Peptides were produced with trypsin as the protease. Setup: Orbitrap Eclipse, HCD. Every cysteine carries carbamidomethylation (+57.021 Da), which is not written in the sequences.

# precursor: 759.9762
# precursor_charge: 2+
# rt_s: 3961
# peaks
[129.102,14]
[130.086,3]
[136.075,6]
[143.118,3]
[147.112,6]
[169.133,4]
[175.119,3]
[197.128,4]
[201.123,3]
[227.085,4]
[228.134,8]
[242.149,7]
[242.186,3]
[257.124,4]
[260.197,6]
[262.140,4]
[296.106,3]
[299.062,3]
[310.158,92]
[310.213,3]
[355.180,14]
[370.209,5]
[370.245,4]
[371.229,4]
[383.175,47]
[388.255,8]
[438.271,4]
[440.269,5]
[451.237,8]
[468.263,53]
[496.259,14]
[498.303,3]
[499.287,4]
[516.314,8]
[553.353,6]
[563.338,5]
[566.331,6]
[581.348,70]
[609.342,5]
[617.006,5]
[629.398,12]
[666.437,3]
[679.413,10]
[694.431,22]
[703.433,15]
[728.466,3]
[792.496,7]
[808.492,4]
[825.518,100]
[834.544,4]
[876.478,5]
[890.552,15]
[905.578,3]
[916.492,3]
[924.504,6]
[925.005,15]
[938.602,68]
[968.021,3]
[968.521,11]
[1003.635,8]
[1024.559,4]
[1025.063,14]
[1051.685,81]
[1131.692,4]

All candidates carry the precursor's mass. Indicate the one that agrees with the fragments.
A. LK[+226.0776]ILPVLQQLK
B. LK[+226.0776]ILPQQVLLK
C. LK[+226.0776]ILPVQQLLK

(A)
Matching b and y ions: 16 for A, 10 for B and 12 for C.

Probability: 90%
Fragment assignments: [(147.112, "y1"), (260.197, "y2"), (388.255, "y3"), (516.314, "y4"), (629.398, "y5"), (728.466, "y6"), (825.518, "y7"), (938.602, "y8"), (1051.685, "y9"), (703.433, "y10++"), (468.263, "b2"), (581.348, "b3"), (694.431, "b4"), (890.552, "b6"), (1003.635, "b7"), (1131.692, "b8"), (129.102, "y1-H2O"), (130.086, "y1-NH3"), (242.186, "y2-H2O"), (370.245, "y3-H2O"), (371.229, "y3-NH3"), (498.303, "y4-H2O"), (499.287, "y4-NH3"), (808.492, "y7-NH3"), (451.237, "b2-NH3"), (563.338, "b3-H2O"), (440.269, "a2"), (553.353, "a3"), (666.437, "a4"), (169.133, "internal PV-CO"), (197.128, "internal PV"), (242.149, "internal LQ"), (257.124, "internal QQ"), (310.213, "internal LPV"), (370.209, "internal LQQ"), (438.271, "internal PVLQ"), (566.331, "internal PVLQQ"), (679.413, "internal PVLQQL")]